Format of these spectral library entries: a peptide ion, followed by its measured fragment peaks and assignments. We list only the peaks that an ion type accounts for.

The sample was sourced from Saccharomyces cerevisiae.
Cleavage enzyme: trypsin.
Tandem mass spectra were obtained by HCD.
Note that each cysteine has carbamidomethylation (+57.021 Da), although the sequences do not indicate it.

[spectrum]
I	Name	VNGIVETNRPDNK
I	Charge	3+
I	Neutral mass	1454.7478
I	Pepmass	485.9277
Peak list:
1072.548, 35% (y9)
973.478, 38% (y8)
844.434, 25% (y7)
621.832, 18% (y11++)
536.778, 32% (y9++)
372.194, 16% (y6++)
367.202, 18% (b4-NH3)
261.158, 25% (y2)
214.121, 41% (b2)
186.126, 100% (a2)
147.114, 45% (y1)
130.087, 30% (y1-NH3)
129.103, 90% (y1-H2O)
Assignment confidence: confident, 99%

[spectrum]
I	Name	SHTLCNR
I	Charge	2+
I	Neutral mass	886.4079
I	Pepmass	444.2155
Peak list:
663.331, 27% (y5)
645.321, 4% (y5-H2O)
562.282, 15% (y4)
449.197, 7% (y3)
432.171, 6% (y3-NH3)
326.150, 8% (b3)
308.138, 4% (b3-H2O)
289.165, 4% (y2)
272.138, 6% (y2-NH3)
225.101, 100% (b2)
207.090, 8% (b2-H2O)
197.105, 23% (a2)
175.121, 16% (y1)
158.094, 4% (y1-NH3)
133.044, 7% (imm(C(cam)))
112.088, 4% (imm(R-NH3))
110.072, 41% (imm(H))
86.097, 13% (imm(L/I))
Assignment confidence: confident, 99%

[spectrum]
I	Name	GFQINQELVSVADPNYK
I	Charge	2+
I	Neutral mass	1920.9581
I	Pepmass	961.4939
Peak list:
1589.832, 7% (y14)
1476.743, 24% (y13)
1362.701, 9% (y12)
1234.641, 19% (y11)
1105.598, 20% (y10)
1029.542, 5% (b9)
992.514, 26% (y9)
893.444, 46% (y8)
806.411, 9% (y7)
800.364, 9% (b7-NH3)
707.342, 21% (y6)
671.323, 5% (b6-NH3)
636.305, 14% (y5)
521.277, 100% (y4)
485.242, 9% (internal-INQE)
446.245, 6% (b4)
383.196, 28% (internal-VADP)
375.171, 5% (internal-PNY)
333.159, 38% (b3)
310.179, 6% (y2)
205.099, 12% (b2)
177.104, 15% (a2)
147.114, 12% (y1)
129.103, 8% (y1-H2O)
120.082, 9% (imm(F))
Assignment confidence: confident, 99%

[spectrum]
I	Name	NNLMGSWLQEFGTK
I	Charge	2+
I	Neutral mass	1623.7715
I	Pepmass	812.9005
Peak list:
1396.705, 12% (y12)
1283.620, 62% (y11)
1152.579, 85% (y10)
1095.561, 18% (y9)
1008.521, 17% (y8)
822.443, 15% (y7)
709.357, 18% (y6)
581.297, 15% (y5)
452.255, 19% (y4)
342.181, 89% (b3)
325.154, 19% (b3-NH3)
229.095, 100% (b2)
212.069, 24% (b2-NH3)
159.093, 21% (imm(W))
147.114, 32% (y1)
129.103, 27% (y1-H2O)
120.082, 59% (imm(F))
101.072, 12% (imm(Q))
Assignment confidence: confident, 99%